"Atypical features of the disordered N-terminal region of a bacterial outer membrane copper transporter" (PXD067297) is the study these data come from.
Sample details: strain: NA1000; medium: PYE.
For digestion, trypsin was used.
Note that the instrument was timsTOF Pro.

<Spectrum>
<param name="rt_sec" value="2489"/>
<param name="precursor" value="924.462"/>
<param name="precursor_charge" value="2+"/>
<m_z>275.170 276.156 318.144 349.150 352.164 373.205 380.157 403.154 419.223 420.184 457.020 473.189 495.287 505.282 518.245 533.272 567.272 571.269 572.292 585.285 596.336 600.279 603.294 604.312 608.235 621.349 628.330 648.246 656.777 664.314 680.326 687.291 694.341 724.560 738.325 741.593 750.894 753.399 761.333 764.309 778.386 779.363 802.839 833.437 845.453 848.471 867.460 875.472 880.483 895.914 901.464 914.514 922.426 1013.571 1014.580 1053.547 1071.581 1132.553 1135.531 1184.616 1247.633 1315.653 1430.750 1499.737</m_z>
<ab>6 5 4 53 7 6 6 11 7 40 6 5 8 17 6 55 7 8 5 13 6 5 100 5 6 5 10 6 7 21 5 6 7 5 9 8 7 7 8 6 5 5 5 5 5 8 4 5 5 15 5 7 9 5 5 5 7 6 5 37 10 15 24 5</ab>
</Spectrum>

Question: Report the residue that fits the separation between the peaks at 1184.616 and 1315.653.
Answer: Spacing 131.037 -> methionine (M), residue mass 131.040.

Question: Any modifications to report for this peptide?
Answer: No, there is none to report.

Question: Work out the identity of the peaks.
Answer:
276.156: y2 +EK
603.294: y5 +PET
1184.616: y12
1315.653: y13 +M
349.150: b3 +ANY
420.184: b4 +A
533.272: b5 +I
664.314: b6 +M
922.426: b10
1132.553: b12 +PL
585.285: y5-H2O
1053.547: y10-NH3
403.154: b4-NH3
761.333: b8-NH3

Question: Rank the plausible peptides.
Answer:
* ANYAIMGGGSPLLPETEK	99%

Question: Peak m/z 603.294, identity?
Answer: The peak at m/z 603.294 is y5: the last 5 residues (PETEK), charge 1+.